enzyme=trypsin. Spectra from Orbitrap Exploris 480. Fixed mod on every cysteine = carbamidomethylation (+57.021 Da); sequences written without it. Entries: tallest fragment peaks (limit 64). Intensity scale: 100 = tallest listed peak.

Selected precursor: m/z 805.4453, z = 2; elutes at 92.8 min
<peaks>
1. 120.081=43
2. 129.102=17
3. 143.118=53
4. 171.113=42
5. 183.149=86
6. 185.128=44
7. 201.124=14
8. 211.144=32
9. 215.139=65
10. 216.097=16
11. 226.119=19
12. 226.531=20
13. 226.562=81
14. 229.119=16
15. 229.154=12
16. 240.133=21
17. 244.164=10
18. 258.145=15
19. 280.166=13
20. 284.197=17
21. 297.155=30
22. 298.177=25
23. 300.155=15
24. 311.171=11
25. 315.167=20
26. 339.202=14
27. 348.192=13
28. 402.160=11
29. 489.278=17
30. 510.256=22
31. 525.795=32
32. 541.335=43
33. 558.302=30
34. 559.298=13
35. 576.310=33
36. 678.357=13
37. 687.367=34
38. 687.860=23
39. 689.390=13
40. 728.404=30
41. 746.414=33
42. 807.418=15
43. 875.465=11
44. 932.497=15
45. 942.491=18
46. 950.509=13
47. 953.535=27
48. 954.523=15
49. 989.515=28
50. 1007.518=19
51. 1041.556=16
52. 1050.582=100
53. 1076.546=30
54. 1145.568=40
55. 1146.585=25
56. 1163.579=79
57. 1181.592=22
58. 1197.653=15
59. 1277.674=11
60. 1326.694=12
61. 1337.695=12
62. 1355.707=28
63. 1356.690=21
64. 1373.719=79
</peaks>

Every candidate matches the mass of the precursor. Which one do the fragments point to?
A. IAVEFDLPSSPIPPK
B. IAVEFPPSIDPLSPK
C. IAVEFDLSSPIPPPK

The answer is B, IAVEFPPSIDPLSPK. b and y ions matched: 7 for A, 10 for B and 8 for C.

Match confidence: 99%
Fragment assignments: 1050.582 [y(10)]; 185.128 [b(2)]; 541.335 [y(5)]; 120.081 [Imm-F]; 525.795 [y(10)^2]; 953.535 [y(9)]; 298.177 [int(PSI)]; 510.256 [int(PPSID)]; 284.197 [b(3)]; 129.102 [y(1)-H2O]; 300.155 [int(AVE)]; 1197.653 [y(11)]; 954.523 [b(9)]; 280.166 [int(PSI-H2O)]; 1326.694 [y(12)]; 244.164 [y(2)]